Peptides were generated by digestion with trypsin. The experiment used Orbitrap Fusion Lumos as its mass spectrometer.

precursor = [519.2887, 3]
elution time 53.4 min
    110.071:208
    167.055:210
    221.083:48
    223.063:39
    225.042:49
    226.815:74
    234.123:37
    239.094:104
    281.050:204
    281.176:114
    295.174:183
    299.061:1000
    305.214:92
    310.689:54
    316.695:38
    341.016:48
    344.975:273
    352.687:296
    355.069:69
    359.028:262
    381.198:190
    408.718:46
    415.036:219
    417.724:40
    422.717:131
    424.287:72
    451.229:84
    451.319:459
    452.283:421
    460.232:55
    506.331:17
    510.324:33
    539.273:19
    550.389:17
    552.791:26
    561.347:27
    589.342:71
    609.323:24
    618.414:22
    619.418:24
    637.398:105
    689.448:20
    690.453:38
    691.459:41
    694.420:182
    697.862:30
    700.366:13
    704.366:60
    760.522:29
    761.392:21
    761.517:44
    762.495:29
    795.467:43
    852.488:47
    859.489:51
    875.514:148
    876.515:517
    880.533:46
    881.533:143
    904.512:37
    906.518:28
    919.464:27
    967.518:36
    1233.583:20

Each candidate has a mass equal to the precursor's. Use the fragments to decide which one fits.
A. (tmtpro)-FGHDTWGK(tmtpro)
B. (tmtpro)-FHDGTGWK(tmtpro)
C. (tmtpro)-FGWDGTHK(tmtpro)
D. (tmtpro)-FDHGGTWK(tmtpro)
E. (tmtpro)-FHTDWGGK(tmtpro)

B.

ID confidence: 0.99
Interpreted peaks: 451.319 y1; 637.398 y2; 694.420 y3; 795.467 y4; 852.488 y5; 967.518 y6; 552.791 y7^2+; 452.283 b1; 589.342 b2; 295.174 b2^2+; 704.366 b3; 352.687 b3^2+; 761.392 b4; 381.198 b4^2+; 919.464 b6; 460.232 b6^2+; 310.689 y2-NH3^2+; 422.717 b5-H2O^2+; 451.229 b6-H2O^2+; 424.287 a1; 561.347 a2; 110.071 Imm-H; 305.214 tag ion